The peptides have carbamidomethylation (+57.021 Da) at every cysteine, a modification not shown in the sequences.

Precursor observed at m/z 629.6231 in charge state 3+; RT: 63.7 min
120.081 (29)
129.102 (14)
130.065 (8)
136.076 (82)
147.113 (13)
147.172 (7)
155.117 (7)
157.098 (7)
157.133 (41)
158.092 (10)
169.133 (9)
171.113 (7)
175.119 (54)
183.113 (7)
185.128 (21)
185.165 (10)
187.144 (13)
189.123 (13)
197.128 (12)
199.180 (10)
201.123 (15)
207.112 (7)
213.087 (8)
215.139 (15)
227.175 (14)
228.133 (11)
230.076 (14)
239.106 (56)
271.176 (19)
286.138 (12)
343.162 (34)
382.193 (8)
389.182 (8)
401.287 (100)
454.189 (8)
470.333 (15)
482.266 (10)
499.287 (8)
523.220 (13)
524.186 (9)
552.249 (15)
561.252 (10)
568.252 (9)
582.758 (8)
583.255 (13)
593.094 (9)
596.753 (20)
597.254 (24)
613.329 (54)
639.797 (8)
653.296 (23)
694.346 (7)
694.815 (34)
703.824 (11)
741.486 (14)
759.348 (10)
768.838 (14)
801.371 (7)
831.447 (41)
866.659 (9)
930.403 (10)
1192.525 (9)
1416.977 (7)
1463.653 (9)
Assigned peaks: imm F at 120.081, imm Y at 136.076, b2+ at 171.113, y2+ at 189.123, b3+ at 286.138, b10++ at 523.220, b11++ at 596.753, b11++ 13C at 597.254, b12++ at 653.296, b13-H2O++ at 694.815, b13++ at 703.824, y14++ at 801.371
ID: VADPDHDHTGFLTEYVA [0.90]
PTMs: none
Formula: C84H119N21O29
Theoretical neutral mass: 1885.8483 Da
Explained intensity: 24%
Source protein: Mitogen-activated protein kinase 1 (MAPK1, P28482)
Species: Homo sapiens
Termini: one end was not made by the enzyme
Stretches of unproven order: V1-A2, P4-G10, E14-Y15, V16-A17

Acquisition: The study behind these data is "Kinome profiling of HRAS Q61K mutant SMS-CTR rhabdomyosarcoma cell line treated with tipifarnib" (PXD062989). The analysed material came from Homo sapiens. Digestion protease: trypsin. Spectra were recorded on Q Exactive HF using HCD fragmentation.